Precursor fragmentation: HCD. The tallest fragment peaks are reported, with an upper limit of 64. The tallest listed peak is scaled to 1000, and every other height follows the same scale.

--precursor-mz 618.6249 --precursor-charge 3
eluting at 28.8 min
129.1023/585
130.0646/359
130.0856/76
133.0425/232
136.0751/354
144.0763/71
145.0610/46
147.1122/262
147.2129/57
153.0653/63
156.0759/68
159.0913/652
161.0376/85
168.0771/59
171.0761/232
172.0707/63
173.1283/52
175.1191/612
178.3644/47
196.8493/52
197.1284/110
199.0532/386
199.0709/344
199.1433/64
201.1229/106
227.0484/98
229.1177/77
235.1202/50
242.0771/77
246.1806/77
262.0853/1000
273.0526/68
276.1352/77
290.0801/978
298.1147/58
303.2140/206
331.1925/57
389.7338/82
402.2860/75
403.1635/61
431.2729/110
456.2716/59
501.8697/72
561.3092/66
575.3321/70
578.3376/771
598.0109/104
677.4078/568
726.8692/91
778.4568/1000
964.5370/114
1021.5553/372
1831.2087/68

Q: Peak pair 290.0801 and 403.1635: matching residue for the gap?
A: Peak-to-peak difference 113.0834; matches leucine or isoleucine (L/I), residue mass 113.0841.

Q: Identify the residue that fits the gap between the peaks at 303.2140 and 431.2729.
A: Taking the difference yields 128.0589, in agreement with glutamine (Q), residue mass 128.0586.

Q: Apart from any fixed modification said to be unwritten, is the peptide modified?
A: Yep: carbamidomethylation on C1.

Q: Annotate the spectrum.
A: 133.0425 (a1), 144.0763 (int(GN-CO)), 145.0610 (int(GS)), 159.0913 (immonium W), 172.0707 (int(GN)), 173.1283 (int(TV-CO)), 175.1191 (y1), 201.1229 (int(TV)), 229.1177 (int(ID)), 262.0853 (a2), 276.1352 (int(FQ)), 290.0801 (b2), 303.2140 (y2), 389.7338 (y6++), 403.1635 (b3), 431.2729 (y3), 561.3092 (y4-NH3), 578.3376 (y4), 677.4078 (y5), 778.4568 (y6), 964.5370 (y7), 1021.5553 (y8)

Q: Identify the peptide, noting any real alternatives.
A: C(+57.02)EIDGSGNGWTVFQKR
ID confidence: almost certain

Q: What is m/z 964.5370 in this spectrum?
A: What appears at m/z 964.5370 is y7, namely the last 7 residues (WTVFQKR), charge 1+.

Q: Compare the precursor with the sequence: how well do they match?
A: The calculated m/z equals 618.6248; accordingly, the error equals +0.1 ppm.